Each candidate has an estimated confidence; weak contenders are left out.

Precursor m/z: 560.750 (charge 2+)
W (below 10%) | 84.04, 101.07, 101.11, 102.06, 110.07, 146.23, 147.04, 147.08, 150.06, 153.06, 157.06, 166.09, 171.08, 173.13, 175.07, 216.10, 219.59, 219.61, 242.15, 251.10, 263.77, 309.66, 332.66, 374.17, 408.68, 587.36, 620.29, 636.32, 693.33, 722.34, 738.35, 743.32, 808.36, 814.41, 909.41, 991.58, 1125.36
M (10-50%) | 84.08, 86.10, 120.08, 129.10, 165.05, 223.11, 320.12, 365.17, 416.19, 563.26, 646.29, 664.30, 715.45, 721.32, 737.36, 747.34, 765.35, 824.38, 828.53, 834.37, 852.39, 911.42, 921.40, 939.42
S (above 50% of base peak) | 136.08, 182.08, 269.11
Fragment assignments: 182.08 = y1, 269.11 = y2, 416.19 = b4, 563.26 = b5, 664.30 = b6, 332.66 = b6++, 765.35 = b7, 852.39 = b8, 939.42 = b9, 251.10 = y2-H2O, 646.29 = b6-H2O, 747.34 = b7-H2O, 374.17 = b7-H2O++, 834.37 = b8-H2O, 737.36 = a7, 824.38 = a8, 911.42 = a9, 147.08 = int(SS-CO), 157.06 = int(SS-H2O), 175.07 = int(SS), 320.12 = int(GDF), 120.08 = Imm-F, 136.08 = Imm-Y
Best hit: RSGDFTTSSY (0.99)
Modifications: none; Intensity explained: 67%; Bond coverage: 6 of 9; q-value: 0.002; Protein: E3 ubiquitin-protein ligase MARCHF7 (MARCHF7, Q9H992); Position in protein: 163-172; Organism: Homo sapiens; Precursor neutral mass: 1119.485 Da; Residues the ladder does not order: R1-D4

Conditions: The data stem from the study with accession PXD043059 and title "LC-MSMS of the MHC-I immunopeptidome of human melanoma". Material from Homo sapiens was analysed. Data were acquired on peptides that had not been treated with a protease. Spectra from orbitrap.